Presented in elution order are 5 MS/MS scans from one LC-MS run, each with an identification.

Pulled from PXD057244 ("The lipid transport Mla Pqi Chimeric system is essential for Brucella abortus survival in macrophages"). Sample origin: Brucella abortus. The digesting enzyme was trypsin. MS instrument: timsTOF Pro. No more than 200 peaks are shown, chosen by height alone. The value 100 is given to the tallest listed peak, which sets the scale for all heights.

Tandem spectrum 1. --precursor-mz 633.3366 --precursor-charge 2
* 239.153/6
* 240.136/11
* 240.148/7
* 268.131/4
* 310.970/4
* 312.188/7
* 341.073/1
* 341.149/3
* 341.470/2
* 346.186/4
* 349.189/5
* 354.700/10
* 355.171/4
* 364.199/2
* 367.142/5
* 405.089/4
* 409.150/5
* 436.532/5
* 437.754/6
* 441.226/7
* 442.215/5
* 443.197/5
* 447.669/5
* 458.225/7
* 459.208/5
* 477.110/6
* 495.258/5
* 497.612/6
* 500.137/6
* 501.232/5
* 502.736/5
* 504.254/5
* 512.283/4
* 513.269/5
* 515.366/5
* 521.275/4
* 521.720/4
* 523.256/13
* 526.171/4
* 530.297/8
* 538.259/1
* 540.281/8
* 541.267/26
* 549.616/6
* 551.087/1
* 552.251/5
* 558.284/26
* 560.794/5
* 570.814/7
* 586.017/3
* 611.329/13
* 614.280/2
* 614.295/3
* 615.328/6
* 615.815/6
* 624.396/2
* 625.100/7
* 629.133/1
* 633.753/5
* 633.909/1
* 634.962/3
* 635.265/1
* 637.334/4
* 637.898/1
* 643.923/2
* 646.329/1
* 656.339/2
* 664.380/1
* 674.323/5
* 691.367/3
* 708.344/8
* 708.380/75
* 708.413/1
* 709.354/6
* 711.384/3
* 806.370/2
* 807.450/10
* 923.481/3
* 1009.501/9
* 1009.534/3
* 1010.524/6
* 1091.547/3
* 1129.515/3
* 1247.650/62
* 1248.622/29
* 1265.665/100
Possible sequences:
#1 QKSDVPPPNQR, 99%
Calculated mass: 1264.6524 Da; Mass error: +4.9 ppm; Species: Brucella abortus; Residues whose order the peaks leave open: Q1-K2, S3-D4, P7-Q10
Peak labels:
y5 611.329
y6 708.380
y6²⁺ 354.700
y7 807.450
y9 1009.501
b5 558.284
b10 1091.547
y6-NH3 691.367
y6-NH3²⁺ 346.186
y10-NH3²⁺ 560.794
b2-H2O 239.153
b2-NH3 240.136
b5-H2O 540.281
b5-NH3 541.267
b6-H2O 637.334
a5 530.297
prec 1265.665

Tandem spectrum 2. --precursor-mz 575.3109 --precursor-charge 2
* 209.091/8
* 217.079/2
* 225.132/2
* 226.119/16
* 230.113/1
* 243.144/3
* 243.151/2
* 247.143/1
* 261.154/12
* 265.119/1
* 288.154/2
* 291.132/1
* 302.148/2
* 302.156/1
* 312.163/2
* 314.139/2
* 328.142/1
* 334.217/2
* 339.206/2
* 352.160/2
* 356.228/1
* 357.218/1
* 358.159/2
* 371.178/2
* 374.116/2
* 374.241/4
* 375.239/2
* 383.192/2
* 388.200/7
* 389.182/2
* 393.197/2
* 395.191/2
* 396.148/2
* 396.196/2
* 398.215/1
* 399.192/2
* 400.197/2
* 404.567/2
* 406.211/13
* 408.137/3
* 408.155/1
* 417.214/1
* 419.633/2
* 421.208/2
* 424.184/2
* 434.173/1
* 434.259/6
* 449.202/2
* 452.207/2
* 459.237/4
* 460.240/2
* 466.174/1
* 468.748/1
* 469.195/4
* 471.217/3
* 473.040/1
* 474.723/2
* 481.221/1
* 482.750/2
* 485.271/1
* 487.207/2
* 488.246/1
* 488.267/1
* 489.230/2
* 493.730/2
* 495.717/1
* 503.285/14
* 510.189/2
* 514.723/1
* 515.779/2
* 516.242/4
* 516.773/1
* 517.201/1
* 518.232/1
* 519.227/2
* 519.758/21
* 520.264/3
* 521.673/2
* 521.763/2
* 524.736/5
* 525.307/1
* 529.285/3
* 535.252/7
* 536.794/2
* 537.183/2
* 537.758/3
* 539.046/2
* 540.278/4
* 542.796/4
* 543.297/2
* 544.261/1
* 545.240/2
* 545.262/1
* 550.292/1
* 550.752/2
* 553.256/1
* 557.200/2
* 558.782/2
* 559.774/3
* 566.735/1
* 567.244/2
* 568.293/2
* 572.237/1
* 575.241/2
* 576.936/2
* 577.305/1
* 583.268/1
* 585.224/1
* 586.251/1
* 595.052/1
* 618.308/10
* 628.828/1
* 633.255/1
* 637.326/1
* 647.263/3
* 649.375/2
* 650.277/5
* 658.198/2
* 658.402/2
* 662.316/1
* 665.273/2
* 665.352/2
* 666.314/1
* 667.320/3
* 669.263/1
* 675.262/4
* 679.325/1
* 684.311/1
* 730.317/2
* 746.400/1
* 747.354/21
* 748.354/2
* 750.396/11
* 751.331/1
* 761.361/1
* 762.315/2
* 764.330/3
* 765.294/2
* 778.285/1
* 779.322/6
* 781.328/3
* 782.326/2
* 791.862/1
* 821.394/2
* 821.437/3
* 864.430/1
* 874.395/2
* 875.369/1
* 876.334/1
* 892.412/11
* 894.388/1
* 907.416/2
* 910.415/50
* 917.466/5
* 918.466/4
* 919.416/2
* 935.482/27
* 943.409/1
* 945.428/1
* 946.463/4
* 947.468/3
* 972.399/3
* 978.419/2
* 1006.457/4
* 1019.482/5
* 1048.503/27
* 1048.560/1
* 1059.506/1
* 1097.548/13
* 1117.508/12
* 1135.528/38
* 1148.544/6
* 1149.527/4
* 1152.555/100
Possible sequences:
#1 TINATQSTVSK, 90%
Calculated mass: 1148.6037 Da; Mass error: +3.1 ppm; Species: Brucella abortus; Residues whose order the peaks leave open: T5-Q6, T8-K11
Peak labels:
y4 434.259
y5²⁺ 261.154
y7 750.396
y8 821.437
y9 935.482
y10 1048.560
y5-H2O 503.285
y9-H2O 917.466
y9-H2O²⁺ 459.237
y10-H2O²⁺ 515.779
b4-NH3 383.192
y9-H2O M+1 918.466

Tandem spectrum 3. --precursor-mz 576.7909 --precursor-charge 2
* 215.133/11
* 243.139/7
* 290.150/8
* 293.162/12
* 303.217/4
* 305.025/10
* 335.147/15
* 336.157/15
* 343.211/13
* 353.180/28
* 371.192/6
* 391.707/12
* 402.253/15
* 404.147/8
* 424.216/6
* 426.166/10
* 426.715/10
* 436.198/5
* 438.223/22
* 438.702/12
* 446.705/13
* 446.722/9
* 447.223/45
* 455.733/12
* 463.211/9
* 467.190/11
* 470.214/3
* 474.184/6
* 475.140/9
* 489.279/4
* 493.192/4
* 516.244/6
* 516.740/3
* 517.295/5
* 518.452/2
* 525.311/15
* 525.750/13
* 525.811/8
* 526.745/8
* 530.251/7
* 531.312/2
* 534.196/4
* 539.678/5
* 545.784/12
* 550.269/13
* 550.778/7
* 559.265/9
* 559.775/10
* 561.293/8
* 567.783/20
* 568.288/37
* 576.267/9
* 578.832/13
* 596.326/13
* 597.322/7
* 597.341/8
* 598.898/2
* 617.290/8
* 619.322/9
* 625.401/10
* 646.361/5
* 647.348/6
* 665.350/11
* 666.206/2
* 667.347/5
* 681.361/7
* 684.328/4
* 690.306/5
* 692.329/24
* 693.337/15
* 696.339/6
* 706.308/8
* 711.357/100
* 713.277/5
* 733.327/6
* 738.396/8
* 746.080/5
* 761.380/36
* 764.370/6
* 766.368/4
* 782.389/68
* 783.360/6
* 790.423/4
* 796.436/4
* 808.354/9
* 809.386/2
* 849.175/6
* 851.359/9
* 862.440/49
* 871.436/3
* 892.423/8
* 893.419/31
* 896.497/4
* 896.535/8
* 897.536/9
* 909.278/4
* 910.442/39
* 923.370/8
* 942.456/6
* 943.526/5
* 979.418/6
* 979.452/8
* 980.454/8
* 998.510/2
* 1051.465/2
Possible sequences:
#1 ELQADGHNIR, 99%
Calculated mass: 1151.5683 Da; Mass error: -0.9 ppm; Species: Brucella abortus; Residues whose order the peaks leave open: E1-L2, G6-H7, N8-R10
Peak labels:
y3 402.253
y5 596.326
y6 711.357
y7 782.389
y8 910.442
y8²⁺ 455.733
b3 371.192
y5-NH3²⁺ 290.150
y7-H2O 764.370
y8-H2O 892.423
y8-NH3 893.419
y8-H2O²⁺ 446.722
y8-NH3²⁺ 447.223
b3-H2O 353.180
b4-H2O 424.216
b7-H2O 733.327
prec-H2O²⁺ 567.783
prec-NH3²⁺ 568.288

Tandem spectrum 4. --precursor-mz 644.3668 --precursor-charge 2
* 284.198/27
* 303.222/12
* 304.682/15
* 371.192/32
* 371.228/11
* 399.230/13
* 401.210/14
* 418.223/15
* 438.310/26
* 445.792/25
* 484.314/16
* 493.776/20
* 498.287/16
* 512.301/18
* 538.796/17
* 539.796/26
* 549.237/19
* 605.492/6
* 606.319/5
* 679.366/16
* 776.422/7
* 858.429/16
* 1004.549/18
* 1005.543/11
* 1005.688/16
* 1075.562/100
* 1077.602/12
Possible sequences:
#1 LVADIVATSDRK, 90%
Calculated mass: 1286.7194 Da; Mass error: -0.3 ppm; Species: Brucella abortus; Residues whose order the peaks leave open: L1-V2, V6-A7, T8-K12
Peak labels:
y5 606.319
y7 776.422
y9 1004.549
y10 1075.562
b3 284.198
b4 399.230
b5 512.301
y3-NH3 401.210
y9-H2O²⁺ 493.776
a4 371.228
a5 484.314

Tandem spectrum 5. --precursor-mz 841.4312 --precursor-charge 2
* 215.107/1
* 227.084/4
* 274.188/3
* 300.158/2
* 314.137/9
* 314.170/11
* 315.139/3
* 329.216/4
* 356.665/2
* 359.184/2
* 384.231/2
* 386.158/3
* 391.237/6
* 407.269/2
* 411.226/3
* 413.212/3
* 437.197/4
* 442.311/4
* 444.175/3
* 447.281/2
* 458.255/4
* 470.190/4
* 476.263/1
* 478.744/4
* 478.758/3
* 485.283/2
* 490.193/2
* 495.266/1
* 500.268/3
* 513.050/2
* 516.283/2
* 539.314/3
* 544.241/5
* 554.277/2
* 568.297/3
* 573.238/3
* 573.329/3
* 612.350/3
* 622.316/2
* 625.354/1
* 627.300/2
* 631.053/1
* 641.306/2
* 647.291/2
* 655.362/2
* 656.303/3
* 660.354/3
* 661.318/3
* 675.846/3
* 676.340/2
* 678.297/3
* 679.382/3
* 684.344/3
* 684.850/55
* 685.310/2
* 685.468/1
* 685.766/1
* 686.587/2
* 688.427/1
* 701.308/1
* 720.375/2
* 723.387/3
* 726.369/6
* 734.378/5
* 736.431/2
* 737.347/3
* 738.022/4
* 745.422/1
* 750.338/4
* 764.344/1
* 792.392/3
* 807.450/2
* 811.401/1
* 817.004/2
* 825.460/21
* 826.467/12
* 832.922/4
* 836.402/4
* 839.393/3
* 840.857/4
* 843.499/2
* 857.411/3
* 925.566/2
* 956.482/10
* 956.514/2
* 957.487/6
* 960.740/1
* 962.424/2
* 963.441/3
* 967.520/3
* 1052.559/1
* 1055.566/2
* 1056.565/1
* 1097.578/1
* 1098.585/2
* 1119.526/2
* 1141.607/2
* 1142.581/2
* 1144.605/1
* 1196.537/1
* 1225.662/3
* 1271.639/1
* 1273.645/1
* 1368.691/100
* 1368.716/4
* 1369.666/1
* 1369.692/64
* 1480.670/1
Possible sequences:
#1 DVVPESVMPSYAFLK, 99%
Calculated mass: 1680.8433 Da; Mass error: +2.7 ppm; Species: Brucella abortus; Residues whose order the peaks leave open: D1-V2, P9-A12, F13-K15
Peak labels:
y3 407.269
y7 825.460
y8 956.482
y8²⁺ 478.744
y9 1055.566
y10 1142.581
y11 1271.639
y12 1368.691
y12²⁺ 684.850
y13²⁺ 734.378
b2 215.107
b3 314.170
b4 411.226
b6 627.300
b7 726.369
b8 857.411
y7-H2O 807.450
y12-H2O²⁺ 675.846
b8-H2O 839.393
prec-NH3²⁺ 832.922
int. PES 314.137
int. YAFL 495.266
int. PES M+1 315.139
y7 M+1 826.467
y8 M+1 957.487
y9 M+1 1056.565
y12 M+1 1369.692